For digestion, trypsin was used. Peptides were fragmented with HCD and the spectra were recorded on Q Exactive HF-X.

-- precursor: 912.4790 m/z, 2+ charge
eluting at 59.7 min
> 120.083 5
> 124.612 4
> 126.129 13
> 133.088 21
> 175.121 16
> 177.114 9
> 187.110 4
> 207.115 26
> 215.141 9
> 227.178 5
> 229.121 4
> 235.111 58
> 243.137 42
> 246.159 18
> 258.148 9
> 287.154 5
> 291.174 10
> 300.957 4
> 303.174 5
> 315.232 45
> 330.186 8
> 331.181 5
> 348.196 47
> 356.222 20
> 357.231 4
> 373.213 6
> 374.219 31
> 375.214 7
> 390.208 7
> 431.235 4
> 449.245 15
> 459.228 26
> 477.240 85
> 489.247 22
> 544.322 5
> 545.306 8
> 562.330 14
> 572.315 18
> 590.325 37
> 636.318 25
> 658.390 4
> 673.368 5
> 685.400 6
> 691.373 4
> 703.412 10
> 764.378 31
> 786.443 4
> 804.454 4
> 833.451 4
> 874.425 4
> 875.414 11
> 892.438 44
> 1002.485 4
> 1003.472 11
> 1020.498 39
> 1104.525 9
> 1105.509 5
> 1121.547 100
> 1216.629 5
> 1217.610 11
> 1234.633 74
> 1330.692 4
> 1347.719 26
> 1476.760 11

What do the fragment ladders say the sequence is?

The precursor m/z of 912.4790 at charge 2+ translates to a neutral mass of 1822.943 Da.

From the C-terminus, the y series, with water plus one proton (19.018) as its origin:
y1 175.121: +156.103 = R
y2 246.159: +71.038 = A
y3 374.219: +128.060 = Q
y4 489.247: +115.028 = D
y5 636.318: +147.071 = F
y6 764.378: +128.060 = Q
y7 892.438: +128.060 = Q
y8 1020.498: +128.060 = Q
y9 1121.547: +101.049 = T
y10 1234.633: +113.086 = L/I
y11 1347.719: +113.086 = L/I
y12 1476.760: +129.041 = E
Going from the last y ion to the whole peptide (MH+): 347.19 = a stretch of undetermined residues

b ions read from the N-terminal end; the starting point is a proton (1.007):
b2 235.111: +234.104 = a gap consistent with A + Y, or F + S, or H + P
b3 348.196: +113.085 = L/I
b4 477.240: +129.044 = E
b5 590.325: +113.085 = L/I
b6 703.412: +113.087 = L/I
b7 804.454: +101.042 = T

Together the steps give {234.104}LELLTQQQFDQAR, with each open stretch written as its mass. L = Leu or Ile.

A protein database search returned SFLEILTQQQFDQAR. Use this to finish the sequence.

SF weighs 234.100, for the gap of 234.104.
The whole peptide comes to 1822.921 Da, against 1822.943 measured.

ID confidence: 99%
Annotated peaks: 120.083 -> imm. F | 175.121 -> y1 | 207.115 -> a2 | 215.141 -> int(LT) | 227.178 -> int(IL) | 235.111 -> b2 | 243.137 -> int(LE) | 246.159 -> y2 | 330.186 -> b3-H2O | 348.196 -> b3 | 356.222 -> int(LEI) | 374.219 -> y3 | 390.208 -> int(FLE) | 449.245 -> a4 | 459.228 -> b4-H2O | 477.240 -> b4 | 489.247 -> y4 | 562.330 -> a5 | 572.315 -> b5-H2O | 590.325 -> b5 | 636.318 -> y5 | 685.400 -> b6-H2O | 703.412 -> b6 | 764.378 -> y6 | 786.443 -> b7-H2O | 804.454 -> b7 | 874.425 -> y7-H2O | 875.414 -> y7-NH3 | 892.438 -> y7 | 1002.485 -> y8-H2O | 1003.472 -> y8-NH3 | 1020.498 -> y8 | 1104.525 -> y9-NH3 | 1121.547 -> y9 | 1216.629 -> y10-H2O | 1217.610 -> y10-NH3 | 1234.633 -> y10 | 1330.692 -> y11-NH3 | 1347.719 -> y11 | 1476.760 -> y12